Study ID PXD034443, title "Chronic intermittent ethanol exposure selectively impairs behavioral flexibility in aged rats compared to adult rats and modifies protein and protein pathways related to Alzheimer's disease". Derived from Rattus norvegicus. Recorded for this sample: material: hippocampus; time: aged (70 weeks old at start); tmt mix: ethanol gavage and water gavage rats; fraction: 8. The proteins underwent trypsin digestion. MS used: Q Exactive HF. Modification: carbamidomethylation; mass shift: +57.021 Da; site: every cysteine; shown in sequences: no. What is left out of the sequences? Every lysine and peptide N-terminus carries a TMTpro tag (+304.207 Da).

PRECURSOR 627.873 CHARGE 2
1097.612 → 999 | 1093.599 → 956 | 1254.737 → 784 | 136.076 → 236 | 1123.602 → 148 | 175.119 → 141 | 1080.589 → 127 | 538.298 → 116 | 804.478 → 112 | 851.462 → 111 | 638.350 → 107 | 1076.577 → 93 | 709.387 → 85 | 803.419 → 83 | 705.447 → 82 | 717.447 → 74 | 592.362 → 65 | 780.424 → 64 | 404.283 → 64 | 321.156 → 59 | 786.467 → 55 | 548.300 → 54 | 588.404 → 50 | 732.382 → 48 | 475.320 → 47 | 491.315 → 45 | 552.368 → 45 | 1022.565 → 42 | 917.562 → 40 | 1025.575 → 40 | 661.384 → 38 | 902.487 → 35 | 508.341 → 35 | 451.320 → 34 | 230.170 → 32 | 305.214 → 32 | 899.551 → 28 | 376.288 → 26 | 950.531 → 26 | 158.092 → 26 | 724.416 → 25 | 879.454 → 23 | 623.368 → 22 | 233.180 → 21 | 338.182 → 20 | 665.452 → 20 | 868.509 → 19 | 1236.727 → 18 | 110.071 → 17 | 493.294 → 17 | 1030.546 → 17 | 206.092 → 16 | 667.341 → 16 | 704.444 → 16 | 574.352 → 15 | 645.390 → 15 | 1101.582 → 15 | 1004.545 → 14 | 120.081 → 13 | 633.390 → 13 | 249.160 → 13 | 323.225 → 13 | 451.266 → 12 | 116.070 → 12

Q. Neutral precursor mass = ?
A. The value is 1253.731 Da, the product of (m/z − 1.00728) and 2.

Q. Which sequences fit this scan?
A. VALESLYR
Assignment confidence: very high

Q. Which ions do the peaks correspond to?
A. 136.076 imm. Y, 158.092 y1-NH3, 175.119 y1, 305.214 cleaved tag, 321.156 y2-NH3, 338.182 y2, 376.288 a1, 404.283 b1, 451.266 y3, 475.320 b2, 538.298 y4, 588.404 b3, 667.341 y5, 717.447 b4, 780.424 y6, 786.467 b5-H2O, 804.478 b5, 851.462 y7, 899.551 b6-H2O, 917.562 b6, 1254.737 precursor

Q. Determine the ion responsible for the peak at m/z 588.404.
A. m/z 588.404 represents b3, namely the first 3 residues (VAL), charge 1+.

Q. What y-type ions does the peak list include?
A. y1, y2, y3, y4, y5, y6 and y7.

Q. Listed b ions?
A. b1, b2, b3, b4, b5 and b6.